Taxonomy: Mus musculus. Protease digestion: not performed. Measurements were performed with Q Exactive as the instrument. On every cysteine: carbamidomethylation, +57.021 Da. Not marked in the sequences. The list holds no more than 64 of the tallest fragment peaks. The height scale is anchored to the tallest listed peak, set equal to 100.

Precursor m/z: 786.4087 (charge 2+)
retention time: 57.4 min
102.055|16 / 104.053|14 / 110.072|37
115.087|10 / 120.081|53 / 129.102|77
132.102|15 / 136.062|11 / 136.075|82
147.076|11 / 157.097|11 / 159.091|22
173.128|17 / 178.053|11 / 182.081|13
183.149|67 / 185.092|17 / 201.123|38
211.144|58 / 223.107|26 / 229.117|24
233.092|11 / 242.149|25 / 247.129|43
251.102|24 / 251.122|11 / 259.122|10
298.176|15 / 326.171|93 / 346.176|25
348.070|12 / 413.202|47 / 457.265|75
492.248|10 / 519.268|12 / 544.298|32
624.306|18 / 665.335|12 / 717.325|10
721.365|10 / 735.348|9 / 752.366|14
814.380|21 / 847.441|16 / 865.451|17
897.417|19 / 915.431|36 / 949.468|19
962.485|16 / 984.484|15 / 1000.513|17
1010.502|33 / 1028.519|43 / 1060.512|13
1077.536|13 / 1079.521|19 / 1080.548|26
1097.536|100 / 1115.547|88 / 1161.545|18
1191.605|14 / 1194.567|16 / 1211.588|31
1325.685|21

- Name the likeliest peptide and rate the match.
  * YSIQGQHTISPLDL: 99%

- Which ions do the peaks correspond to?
  1097.536 b10-H2O | 326.171 internal PLD | 1115.547 b10 | 136.075 imm. Y | 457.265 y4 | 183.149 internal PL-CO | 211.144 internal PL | 413.202 internal SPLD | 1028.519 b9 | 247.129 y2 | 201.123 internal SI | 110.072 imm. H | 915.431 b8 | 1010.502 b9-H2O | 544.298 y5 | 223.107 a2 | 242.149 internal IQ | 346.176 b3-H2O | 251.102 b2 | 229.117 y2-H2O | 814.380 b7 | 1325.685 b12 | 897.417 b8-H2O | 185.092 internal SP | 173.128 internal SI-CO | 298.176 internal ISP | 132.102 y1 | 1191.605 y11-NH3 | 157.097 internal SP-CO | 233.092 b2-H2O | 492.248 b4

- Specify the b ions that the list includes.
  b2, b4, b7, b8, b9, b10 and b12.

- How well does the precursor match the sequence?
  From the calculated m/z, 786.4068, an error of +2.4 ppm follows.

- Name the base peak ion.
  The ion at m/z 1097.536 is b10-H2O, corresponding to the first 10 residues (YSIQGQHTIS), charge 1+ after loss of water.

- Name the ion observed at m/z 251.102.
  At m/z 251.102 the ion is b2, which denotes the first 2 residues (YS), charge 1+.